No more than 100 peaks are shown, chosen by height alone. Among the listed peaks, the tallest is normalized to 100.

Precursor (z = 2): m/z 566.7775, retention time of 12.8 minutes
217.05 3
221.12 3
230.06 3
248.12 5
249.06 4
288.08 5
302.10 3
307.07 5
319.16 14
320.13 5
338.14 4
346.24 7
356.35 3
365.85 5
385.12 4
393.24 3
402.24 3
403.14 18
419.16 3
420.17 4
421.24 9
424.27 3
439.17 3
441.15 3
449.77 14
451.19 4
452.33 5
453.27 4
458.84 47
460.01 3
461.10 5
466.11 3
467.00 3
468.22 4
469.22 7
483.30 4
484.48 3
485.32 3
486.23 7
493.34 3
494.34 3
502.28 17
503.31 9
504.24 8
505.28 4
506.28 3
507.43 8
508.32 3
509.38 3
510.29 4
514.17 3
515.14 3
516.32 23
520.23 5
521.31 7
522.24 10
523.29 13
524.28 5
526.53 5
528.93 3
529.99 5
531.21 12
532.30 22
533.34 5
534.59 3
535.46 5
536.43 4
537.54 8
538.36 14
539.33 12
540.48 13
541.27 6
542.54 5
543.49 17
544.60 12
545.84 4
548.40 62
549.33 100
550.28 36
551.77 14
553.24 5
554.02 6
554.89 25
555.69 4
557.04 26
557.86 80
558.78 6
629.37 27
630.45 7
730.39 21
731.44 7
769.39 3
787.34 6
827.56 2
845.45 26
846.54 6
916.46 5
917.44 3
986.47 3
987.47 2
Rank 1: TN[Deamidated]ADTPADAKK
Probability correct: 99%
Chemical formula: C46H77N13O20
Cleavages seen: 8 of 10
Order not fixed by the main ion series: A7-D8, A9-K10
Ions assigned: 217.05 is b2, 288.08 is b3, 346.24 is y3, 385.12 is b4-H2O, 403.14 is b4, 449.77 is y9-H2O++, 458.84 is y9++, 486.23 is b5-H2O, 507.43 is y10-H2O++, 516.32 is y10++, 532.30 is y5, 533.34 is y5 isotope, 557.86 is p-H2O++, 629.37 is y6, 630.45 is y6 isotope, 730.39 is y7, 731.44 is y7 isotope, 787.34 is b8, 845.45 is y8, 846.54 is y8 isotope, 916.46 is y9, 917.44 is y9 isotope, 986.47 is b10

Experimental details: Protease used: trypsin. The experiment used CID for fragmentation. The fragment scans are low resolution (about ±0.5 m/z).